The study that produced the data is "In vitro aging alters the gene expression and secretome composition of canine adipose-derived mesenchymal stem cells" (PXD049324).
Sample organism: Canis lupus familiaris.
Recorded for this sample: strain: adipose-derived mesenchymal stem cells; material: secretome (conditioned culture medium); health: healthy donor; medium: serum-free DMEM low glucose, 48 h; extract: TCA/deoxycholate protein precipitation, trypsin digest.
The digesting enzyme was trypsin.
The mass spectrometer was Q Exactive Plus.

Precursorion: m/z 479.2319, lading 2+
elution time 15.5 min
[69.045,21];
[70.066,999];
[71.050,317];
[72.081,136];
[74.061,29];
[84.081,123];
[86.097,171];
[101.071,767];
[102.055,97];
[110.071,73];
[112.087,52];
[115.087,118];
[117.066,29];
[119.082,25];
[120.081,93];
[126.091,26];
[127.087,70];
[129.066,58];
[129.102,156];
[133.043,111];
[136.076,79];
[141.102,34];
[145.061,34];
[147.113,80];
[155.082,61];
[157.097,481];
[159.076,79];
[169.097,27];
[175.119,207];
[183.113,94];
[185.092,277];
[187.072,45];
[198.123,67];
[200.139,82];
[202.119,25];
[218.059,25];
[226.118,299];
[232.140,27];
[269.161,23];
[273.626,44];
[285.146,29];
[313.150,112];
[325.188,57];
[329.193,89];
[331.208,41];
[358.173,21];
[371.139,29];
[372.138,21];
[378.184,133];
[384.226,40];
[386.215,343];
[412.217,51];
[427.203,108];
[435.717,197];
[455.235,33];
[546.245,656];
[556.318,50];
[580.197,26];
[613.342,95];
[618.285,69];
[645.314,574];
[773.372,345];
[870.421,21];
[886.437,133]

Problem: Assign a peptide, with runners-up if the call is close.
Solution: SPQVC(cam)GPGR (almost certain, 99%)

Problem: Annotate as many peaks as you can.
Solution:
70.066 imm. P
72.081 imm. V
101.071 imm. Q
112.087 imm. R-NH3
127.087 GP-CO internal
133.043 imm. C(cam)
155.082 GP internal
157.097 a(2)
175.119 y(1)
185.092 b(2)
198.123 PQ-CO internal
218.059 C(cam)G internal
226.118 PQ internal
232.140 y(2)
273.626 y(5)^2+
313.150 b(3)
325.188 PQV internal
329.193 y(3)
384.226 a(4)
386.215 y(4)
412.217 b(4)
427.203 y(8)-NH3^2+
435.717 y(8)^2+
546.245 y(5)
645.314 y(6)
773.372 y(7)
870.421 y(8)

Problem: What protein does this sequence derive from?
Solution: Latent transforming growth factor beta binding protein 4 (LTBP4, A0A8C0S9E3), residues 585 to 593.